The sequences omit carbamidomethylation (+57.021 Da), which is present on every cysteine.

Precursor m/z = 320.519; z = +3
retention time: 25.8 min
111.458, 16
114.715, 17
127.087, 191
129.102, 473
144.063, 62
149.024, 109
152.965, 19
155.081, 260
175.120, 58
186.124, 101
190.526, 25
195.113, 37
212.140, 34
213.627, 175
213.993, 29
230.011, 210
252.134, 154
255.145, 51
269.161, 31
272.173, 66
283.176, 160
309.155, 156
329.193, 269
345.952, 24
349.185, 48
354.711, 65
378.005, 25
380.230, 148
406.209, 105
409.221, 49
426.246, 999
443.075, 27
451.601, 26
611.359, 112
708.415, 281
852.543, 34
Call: PGPPGKPGPR
Probability: 0.99
Formula: C43H70N14O11 | Calculated mass: 958.5348 Da | Matched intensity: 76% | Backbone bonds with an ion: 8 of 9 | Protein: Collagen alpha-2(VIII) chain (COL8A2, P25067) | Residues: 79-88 | Organism: Homo sapiens | Neutral mass: 958.535 Da | Order taken from the database: P1-G2
Matched peaks: 175.120 -> y1 | 272.173 -> y2 | 329.193 -> y3 | 426.246 -> y4 | 213.627 -> y4 2+ | 611.359 -> y6 | 708.415 -> y7 | 354.711 -> y7 2+ | 155.081 -> b2 | 252.134 -> b3 | 349.185 -> b4 | 406.209 -> b5 | 255.145 -> y2-NH3 | 409.221 -> y4-NH3 | 269.161 -> y5-NH3 2+ | 127.087 -> a2 | 186.124 -> int(GK) | 195.113 -> int(PP) | 283.176 -> int(PGK) | 309.155 -> int(GPPG) | 380.230 -> int(PPGK)

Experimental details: Derived from Homo sapiens. MS/MS fragmentation: HCD.